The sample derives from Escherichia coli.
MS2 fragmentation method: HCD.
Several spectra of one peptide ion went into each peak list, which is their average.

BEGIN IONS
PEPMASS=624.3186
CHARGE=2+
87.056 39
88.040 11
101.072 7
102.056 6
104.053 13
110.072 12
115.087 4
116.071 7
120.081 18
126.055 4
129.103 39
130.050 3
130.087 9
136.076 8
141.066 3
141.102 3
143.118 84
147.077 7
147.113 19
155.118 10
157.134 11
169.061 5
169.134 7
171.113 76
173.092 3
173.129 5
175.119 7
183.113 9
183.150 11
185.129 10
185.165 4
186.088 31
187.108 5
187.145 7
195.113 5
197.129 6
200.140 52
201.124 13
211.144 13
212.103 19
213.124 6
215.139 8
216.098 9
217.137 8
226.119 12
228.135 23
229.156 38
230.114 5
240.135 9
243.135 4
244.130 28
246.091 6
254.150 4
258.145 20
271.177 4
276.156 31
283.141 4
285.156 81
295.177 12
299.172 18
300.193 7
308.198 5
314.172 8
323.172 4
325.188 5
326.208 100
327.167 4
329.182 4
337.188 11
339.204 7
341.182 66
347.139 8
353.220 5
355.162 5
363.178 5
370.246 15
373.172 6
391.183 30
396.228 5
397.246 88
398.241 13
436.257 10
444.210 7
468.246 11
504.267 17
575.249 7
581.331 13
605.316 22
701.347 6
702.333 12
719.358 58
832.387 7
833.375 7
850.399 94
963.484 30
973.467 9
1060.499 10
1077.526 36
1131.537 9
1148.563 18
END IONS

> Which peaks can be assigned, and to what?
{"87.056": "N immonium", "88.040": "D immonium", "102.056": "E immonium", "104.053": "M immonium", "129.103": "y1-H2O", "130.087": "y1-NH3", "143.118": "a2", "147.113": "y1", "171.113": "b2", "186.088": "int(AN)", "187.145": "int(TL-CO)", "197.129": "int(TL-H2O)", "200.140": "int(NL-CO)", "215.139": "int(TL)", "216.098": "int(NT)", "228.135": "int(NL)", "246.091": "int(MN)", "258.145": "y2-H2O", "276.156": "y2", "285.156": "b3", "299.172": "int(ANL)", "329.182": "int(NTL)", "347.139": "int(MNT)", "370.246": "a4", "373.172": "y3-H2O", "391.183": "y3", "398.241": "b4", "444.210": "int(NTLD)", "504.267": "y4", "605.316": "y5", "701.347": "y6-H2O", "702.333": "y6-NH3", "719.358": "y6", "832.387": "y7-H2O", "833.375": "y7-NH3", "850.399": "y7", "963.484": "y8", "1060.499": "y9-NH3", "1077.526": "y9", "1131.537": "y10-NH3", "1148.563": "y10"}

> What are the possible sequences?
VANLMNTLDEK
Reliability: very high, 99%

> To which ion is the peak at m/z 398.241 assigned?
m/z 398.241 is due to b4, that is, the first 4 residues (VANL), charge 1+.